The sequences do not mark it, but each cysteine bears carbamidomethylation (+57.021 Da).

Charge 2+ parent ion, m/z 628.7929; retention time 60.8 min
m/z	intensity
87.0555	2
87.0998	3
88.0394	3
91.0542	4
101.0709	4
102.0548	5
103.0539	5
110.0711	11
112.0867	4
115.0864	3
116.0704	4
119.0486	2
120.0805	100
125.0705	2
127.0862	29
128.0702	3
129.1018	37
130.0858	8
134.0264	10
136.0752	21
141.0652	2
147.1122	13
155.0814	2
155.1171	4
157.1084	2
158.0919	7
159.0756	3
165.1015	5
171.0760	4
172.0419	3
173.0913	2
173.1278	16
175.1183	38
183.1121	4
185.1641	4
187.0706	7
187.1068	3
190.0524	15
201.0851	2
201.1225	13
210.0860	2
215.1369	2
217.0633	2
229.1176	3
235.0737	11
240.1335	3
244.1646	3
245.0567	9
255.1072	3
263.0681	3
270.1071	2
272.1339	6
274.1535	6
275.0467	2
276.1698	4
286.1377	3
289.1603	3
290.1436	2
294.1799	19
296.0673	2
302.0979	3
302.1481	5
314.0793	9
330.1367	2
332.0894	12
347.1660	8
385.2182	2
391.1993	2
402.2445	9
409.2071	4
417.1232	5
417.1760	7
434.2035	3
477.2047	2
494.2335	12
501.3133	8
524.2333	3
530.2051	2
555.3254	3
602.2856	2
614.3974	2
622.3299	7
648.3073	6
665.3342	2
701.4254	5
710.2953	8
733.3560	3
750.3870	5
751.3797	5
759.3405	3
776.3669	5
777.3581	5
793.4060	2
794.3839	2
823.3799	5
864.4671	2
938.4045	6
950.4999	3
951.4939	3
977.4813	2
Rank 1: FK[+43.0058]DLGEDDFK
Chance of being right: 55%
Alternative assignments: [+43.0058]-FKDLGEDDFK (30%)
Too few site-determining ions to place the modification firmly.
From protein: Albumin (ALB, A0A6I9IHM8); Protein positions: 35-44; Organism: Vicugna pacos
Explained peaks for the leading candidate:
120.08	imm. F
129.10	y1-H2O
294.18	y2
147.11	y1
710.30	y6
130.09	y1-NH3
417.18	b3-NH3
938.40	y8
302.15	b2-NH3
102.05	imm. E
417.12	int GEDD
823.38	y7
409.21	y3
276.17	y2-H2O
524.23	y4
88.04	imm. D
733.36	b6
434.20	b3
286.14	int DLG
302.10	int GED
391.20	y3-H2O

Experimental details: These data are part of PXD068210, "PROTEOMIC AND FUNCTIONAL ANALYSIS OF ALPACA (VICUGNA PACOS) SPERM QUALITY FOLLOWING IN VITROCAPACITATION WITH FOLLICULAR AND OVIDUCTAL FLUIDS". Sample organism: Vicugna pacos. The sample: material: follicular fluid; time: preovulatory (7-9 mm follicles). The proteins were cleaved with trypsin. For these measurements the instrument was Q Exactive and fragmentation was done by HCD.